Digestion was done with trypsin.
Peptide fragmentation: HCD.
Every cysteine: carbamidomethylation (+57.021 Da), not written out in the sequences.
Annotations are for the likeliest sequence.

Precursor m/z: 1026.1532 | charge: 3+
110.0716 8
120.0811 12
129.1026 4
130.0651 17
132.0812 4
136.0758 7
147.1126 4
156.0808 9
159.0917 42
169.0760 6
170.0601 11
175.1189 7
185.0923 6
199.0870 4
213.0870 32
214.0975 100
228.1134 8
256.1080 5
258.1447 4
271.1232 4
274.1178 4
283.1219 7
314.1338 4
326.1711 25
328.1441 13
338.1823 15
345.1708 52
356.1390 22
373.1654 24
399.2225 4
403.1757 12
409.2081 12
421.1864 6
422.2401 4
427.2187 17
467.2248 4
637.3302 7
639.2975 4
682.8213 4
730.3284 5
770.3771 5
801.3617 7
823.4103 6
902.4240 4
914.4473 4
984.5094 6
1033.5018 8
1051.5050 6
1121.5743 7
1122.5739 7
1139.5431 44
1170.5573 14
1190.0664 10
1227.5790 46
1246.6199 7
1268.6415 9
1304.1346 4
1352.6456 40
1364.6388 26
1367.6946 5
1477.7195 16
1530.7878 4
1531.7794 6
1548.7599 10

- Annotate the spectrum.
  110.0716: immonium H | 136.0758: immonium Y | 159.0917: immonium W | 175.1189: y1 | 185.0923: internal-PS | 213.0870: internal-PD | 314.1338: internal-TPD | 326.1711: internal-PDL | 338.1823: y2 | 345.1708: a2 | 373.1654: b2 | 427.2187: internal-PDLT | 467.2248: y3 | 637.3302: y5 | 639.2975: internal-PDLTPD | 682.8213: y11^2 | 730.3284: internal-PDLCML | 823.4103: y6 | 1033.5018: y17^2 | 1139.5431: y19^2 | 1170.5573: y9 | 1190.0664: y20^2 | 1227.5790: y10 | 1246.6199: y21^2 | 1352.6456: y23^2 | 1364.6388: y11 | 1477.7195: y12 | 1548.7599: y13

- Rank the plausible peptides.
  1) WWPDLTPDLCMLALHGPSYWGLEYR [0.99]

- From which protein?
  Envelope glycoprotein (env, Q60589, Mus musculus), residues 68 to 92 (shared; other genes: 6).

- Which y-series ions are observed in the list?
  y1, y2, y3, y5, y6, y9, y10, y11, y12, y13, y17, y19, y20, y21 and y23.

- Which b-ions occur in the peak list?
  b2.

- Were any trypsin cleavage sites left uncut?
  No, none.